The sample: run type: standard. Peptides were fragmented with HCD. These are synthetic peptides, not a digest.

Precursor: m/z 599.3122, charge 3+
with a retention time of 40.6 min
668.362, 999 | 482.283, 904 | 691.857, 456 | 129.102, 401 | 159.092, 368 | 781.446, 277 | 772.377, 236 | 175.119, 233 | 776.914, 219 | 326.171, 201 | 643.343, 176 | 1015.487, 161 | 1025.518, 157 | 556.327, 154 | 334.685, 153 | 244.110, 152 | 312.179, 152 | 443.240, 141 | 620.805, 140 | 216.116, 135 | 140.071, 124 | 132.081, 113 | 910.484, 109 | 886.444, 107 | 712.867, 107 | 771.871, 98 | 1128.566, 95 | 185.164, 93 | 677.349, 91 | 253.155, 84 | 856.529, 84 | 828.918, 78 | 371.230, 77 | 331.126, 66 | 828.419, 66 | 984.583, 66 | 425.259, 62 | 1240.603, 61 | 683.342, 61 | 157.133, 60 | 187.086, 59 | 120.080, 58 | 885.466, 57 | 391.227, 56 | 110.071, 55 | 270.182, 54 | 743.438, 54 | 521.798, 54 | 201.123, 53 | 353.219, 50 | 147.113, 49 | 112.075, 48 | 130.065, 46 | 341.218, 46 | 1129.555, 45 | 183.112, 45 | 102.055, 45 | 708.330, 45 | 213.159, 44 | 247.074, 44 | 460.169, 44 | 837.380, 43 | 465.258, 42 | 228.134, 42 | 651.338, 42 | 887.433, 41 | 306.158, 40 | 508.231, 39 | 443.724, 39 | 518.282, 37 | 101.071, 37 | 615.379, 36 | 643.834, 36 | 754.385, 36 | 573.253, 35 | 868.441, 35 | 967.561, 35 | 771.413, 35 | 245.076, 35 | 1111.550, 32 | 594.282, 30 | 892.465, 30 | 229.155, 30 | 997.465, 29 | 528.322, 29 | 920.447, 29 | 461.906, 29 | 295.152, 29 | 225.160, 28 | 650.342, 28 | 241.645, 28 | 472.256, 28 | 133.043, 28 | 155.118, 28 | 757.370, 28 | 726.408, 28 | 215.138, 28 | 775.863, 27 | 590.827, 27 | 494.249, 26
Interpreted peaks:
y1	175.119
y2	312.179
y3	425.259
y4	482.283
y4++	241.645
y5	668.362
y5++	334.685
y6	781.446
y6++	391.227
y7	910.484
y8	1025.518
y10	1240.603
y10++	620.805
y11++	677.349
y12++	712.867
y13++	776.914
y13+++	518.282
b2	244.110
b4	443.240
b5	556.327
b7	771.413
b8	886.444
b8++	443.724
b9	1015.487
b10	1128.566
y2-NH3	295.152
y4-NH3	465.258
y5-NH3	651.338
y5-NH3++	326.171
b7-NH3	754.385
b9-H2O	997.465
b10-NH3	1111.550
a2	216.116
internal LS-H2O	183.112
internal LS	201.123
internal DE	245.076
internal SQD	331.126
internal SQDE	460.169
internal WGLH	494.249
Q immonium	101.071
E immonium	102.055
H immonium	110.071
W immonium	159.092
Sequences that fit:
1. GWKALSQDELWGLHR	0.99
Modified residues: none; Theoretical neutral mass: 1794.9166 Da; Intensity explained: 61%; Bond coverage: 12 of 14; Precursor neutral mass: 1794.915 Da; Residues whose order the peaks leave open: G1-W2, S6-Q7